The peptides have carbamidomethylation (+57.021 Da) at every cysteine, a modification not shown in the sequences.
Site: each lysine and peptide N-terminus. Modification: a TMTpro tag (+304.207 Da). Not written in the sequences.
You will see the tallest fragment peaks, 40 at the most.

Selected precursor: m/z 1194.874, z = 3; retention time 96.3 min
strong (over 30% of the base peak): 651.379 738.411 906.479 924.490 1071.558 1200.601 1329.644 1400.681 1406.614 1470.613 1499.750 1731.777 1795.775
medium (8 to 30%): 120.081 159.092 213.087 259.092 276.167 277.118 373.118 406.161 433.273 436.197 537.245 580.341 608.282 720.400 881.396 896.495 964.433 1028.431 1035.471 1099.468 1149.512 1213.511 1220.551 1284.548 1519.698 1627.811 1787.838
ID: QFASWFEEAVQCPDIGEANAM[+15.9949]CLATCTR
Confidence: 99%
Mods: oxidation on M21; Chemical formula: C146[13C]7H233N39[15N]2O50S4; Matched intensity: 100%; Cleavages seen: 22 of 27; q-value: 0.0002; Protein match: Pyridoxine-5'-phosphate oxidase (Pnpo, O88794); Position in protein: 61-88; Order not shown by the fragments: P13-I15, G16-E17, C22-L23, T27-R28
Fragment annotation:
276.167	y2+
436.197	y3+
537.245	y4+
608.282	y5+
881.396	y7+
1028.431	y8+
1099.468	y9+
1213.511	y10+
1284.548	y11+
1470.613	y13+
1795.775	y16+
433.273	b1+
580.341	b2+
651.379	b3+
738.411	b4+
924.490	b5+
1071.558	b6+
1200.601	b7+
1329.644	b8+
1400.681	b9+
1499.750	b10+
1627.811	b11+
1787.838	b12+
964.433	y8-CH4SO+
1035.471	y9-CH4SO+
1149.512	y10-CH4SO+
1220.551	y11-CH4SO+
1406.614	y13-CH4SO+
1519.698	y14-CH4SO+
1731.777	y16-CH4SO+
720.400	b4-H2O+
906.479	b5-H2O+
896.495	a5+
213.087	internal-PD
259.092	internal-EE
277.118	internal-FE
373.118	internal-CPD
406.161	internal-FEE
120.081	immonium F
159.092	immonium W

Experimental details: Taxon: Rattus norvegicus. Conditions of this sample: material: hippocampus; time: aged (70 weeks old at start); tmt mix: ethanol gavage and water gavage rats; fraction: 1. The proteins underwent trypsin digestion. Spectrometer: Q Exactive HF.